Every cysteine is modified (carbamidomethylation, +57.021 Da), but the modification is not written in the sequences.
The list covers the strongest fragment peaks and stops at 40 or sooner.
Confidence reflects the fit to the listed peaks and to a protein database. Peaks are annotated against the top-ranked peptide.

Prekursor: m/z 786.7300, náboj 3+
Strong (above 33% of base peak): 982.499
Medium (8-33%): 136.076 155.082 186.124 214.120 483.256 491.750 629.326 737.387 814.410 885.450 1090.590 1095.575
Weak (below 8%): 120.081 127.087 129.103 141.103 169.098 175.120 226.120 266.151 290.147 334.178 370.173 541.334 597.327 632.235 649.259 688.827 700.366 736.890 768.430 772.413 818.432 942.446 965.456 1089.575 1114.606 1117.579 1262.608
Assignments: y9 = 982.499, y5 = 629.326, a2 = 186.124, b2 = 214.120, y9 2+ = 491.750, b5-H2O = 483.256, y7 = 814.410, y8 = 885.450, y10 = 1095.575, y6 = 700.366, int PA = 169.098, b4-H2O = 370.173, y1 = 175.120, b12 = 1262.608, imm F = 120.081, y2 = 290.147, int PA-CO = 141.103, b6-NH3 = 597.327
Putative peptide: NVSSILGFDSNQLPANAPIEDR at M+1
Certainty: more likely than not, 70%
Also possible: NVSSILGFDSN[+0.9840]QLPANAPIEDR (less likely, 10%); NVSSILGFDSNQ[+0.9840]LPANAPIEDR (less likely, 5%)
Species: Homo sapiens | Observed mass: 2357.168 Da (M+1 peak)

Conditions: Sample species: Homo sapiens. Peptides were produced with trypsin as the protease. Tandem mass spectra were obtained by HCD.